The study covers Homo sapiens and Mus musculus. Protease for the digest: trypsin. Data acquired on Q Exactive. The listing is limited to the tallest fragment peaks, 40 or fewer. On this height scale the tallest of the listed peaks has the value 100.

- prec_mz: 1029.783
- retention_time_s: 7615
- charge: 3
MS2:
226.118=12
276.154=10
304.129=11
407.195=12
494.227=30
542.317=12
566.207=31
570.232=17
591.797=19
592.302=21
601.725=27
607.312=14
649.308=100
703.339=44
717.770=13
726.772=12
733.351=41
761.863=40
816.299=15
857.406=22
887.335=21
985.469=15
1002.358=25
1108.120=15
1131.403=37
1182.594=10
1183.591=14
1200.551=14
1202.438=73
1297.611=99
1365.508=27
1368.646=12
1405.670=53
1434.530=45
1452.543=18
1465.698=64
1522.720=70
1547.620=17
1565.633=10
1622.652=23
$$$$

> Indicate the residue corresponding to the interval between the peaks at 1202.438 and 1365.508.
Observed 163.070, residue mass 163.063, matched to tyrosine (Y).

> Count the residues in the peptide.
28 residues long.

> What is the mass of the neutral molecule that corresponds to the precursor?
Result 3086.327 Da; calc: (m/z − 1.00728) × 3.

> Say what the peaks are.
y11(2+): 649.308
y11: 1297.611
b11: 1202.438
y14: 1522.720
y13: 1465.698
b13-18: 1434.530
y13(2+): 733.351
y14(2+): 761.863
b10: 1131.403
b10(2+): 566.207
y4: 494.227
b12: 1365.508
b11(2+): 601.725
b9: 1002.358
b15: 1622.652
y7: 857.406
b8: 887.335
b13: 1452.543
b14-18: 1547.620
b5: 570.232
b7: 816.299
y8: 985.469
y5: 607.312
y10: 1200.551
b13-18(2+): 717.770
GPA internal: 226.118
y3: 407.195
y12: 1368.646
b13(2+): 726.772
y2: 276.154
b14: 1565.633

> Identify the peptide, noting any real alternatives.
1. N[+0.9840]SMHVDMADEAYSIGPAPSQQSYLSMEK (0.90)

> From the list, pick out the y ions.
y2, y3, y4, y5, y7, y8, y10, y11, y12, y13 and y14.

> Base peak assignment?
m/z 649.308: y11(2+), the last 11 residues (PSQQSYLSMEK), charge 2+.

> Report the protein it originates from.
Methylcrotonoyl-CoA carboxylase subunit alpha, mitochondrial (MCCC1, Q96RQ3, Homo sapiens), residues 85 to 112.

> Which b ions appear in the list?
b5, b7, b8, b9, b10, b11, b12, b13, b14 and b15.